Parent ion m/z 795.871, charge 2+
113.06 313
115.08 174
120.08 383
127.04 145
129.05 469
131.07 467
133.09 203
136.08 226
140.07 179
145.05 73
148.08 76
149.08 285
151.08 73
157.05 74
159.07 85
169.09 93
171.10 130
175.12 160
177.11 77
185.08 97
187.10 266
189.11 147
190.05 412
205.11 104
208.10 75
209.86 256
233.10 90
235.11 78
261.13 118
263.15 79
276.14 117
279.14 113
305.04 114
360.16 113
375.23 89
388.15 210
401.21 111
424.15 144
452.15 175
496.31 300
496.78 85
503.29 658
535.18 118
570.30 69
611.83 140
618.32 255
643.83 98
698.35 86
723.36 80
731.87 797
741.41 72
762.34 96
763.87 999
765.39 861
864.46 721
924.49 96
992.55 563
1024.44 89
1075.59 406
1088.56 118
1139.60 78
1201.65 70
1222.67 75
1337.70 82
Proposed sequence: (ac)-M(ox)DFM(ox)KVFDQTVR [99%]
Modified residues: acetylation on the N-terminus, oxidation on M1 and oxidation on M4
Monoisotopic mass: 1589.7218 Da
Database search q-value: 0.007
Precursor neutral mass: 1589.727 Da
Order taken from the database: T10-V11
Annotation: 120.08 -> imm F, 175.12 -> y1, 190.05 -> b1, 375.23 -> y3, 388.15 -> b3-64, 424.15 -> a3, 452.15 -> b3, 496.78 -> y8^2+, 503.29 -> y4, 535.18 -> b4-64, 570.30 -> y9^2+, 611.83 -> y10-64^2+, 618.32 -> y5, 643.83 -> y10^2+, 763.87 -> prec-64^2+, 765.39 -> y6, 864.46 -> y7, 992.55 -> y8, 1024.44 -> b8-64, 1075.59 -> y9-64, 1139.60 -> y9

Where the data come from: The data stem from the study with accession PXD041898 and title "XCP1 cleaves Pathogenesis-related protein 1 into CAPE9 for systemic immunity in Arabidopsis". Sample organism: Arabidopsis thaliana. Untargeted peptidome profiling of salicylic acid-treated Arabidopsis thaliana wild-type leaves to identify endogenous peptides, including the PR1-derived cytokine CAPE9. Experimental condition: material: Leaf; genotype: wild type; treatment: salicylic acid. Enzyme: trypsin. Spectrometer: Q Exactive HF.